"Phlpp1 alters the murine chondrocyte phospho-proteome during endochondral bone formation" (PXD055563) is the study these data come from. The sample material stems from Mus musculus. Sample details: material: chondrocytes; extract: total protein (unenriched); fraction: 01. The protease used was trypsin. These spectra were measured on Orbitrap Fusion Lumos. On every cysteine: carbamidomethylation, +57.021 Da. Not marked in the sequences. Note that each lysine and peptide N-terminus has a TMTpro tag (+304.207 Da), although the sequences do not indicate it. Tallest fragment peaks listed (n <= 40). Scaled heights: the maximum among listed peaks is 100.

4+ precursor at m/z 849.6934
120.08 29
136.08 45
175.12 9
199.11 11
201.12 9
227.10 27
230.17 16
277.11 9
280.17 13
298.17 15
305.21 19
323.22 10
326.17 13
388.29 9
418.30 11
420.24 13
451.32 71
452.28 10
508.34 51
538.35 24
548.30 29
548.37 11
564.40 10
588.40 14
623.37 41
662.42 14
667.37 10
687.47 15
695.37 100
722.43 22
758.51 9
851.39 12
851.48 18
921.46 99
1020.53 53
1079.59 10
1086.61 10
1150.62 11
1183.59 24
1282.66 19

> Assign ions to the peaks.
y1 at 451.32 | y2 at 508.34 | y3 at 623.37 | y4 at 722.43 | y5 at 851.48 | y7 at 1079.59 | y8 at 1150.62 | b1 at 420.24 | b2 at 548.30 | b3 at 695.37 | b5 at 921.46 | b6 at 1020.53 | b7 at 1183.59 | b8 at 1282.66 | a3 at 667.37 | internal PT at 199.11 | internal TV at 201.12 | internal PE at 227.10 | internal VPT-H2O at 280.17 | internal VPT at 298.17 | internal PEV at 326.17 | imm. F at 120.08 | imm. Y at 136.08 | whole tag at 305.21

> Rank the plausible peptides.
DQFPEVYVPTVFENYIADIEVDGK
ID confidence: near certain

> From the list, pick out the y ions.
y1, y2, y3, y4, y5, y7 and y8.

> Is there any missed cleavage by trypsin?
No missed sites.

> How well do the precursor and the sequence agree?
Calc. m/z 849.6940, error -0.7 ppm.

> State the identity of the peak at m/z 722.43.
m/z 722.43: y4, the last 4 residues (VDGK), charge 1+.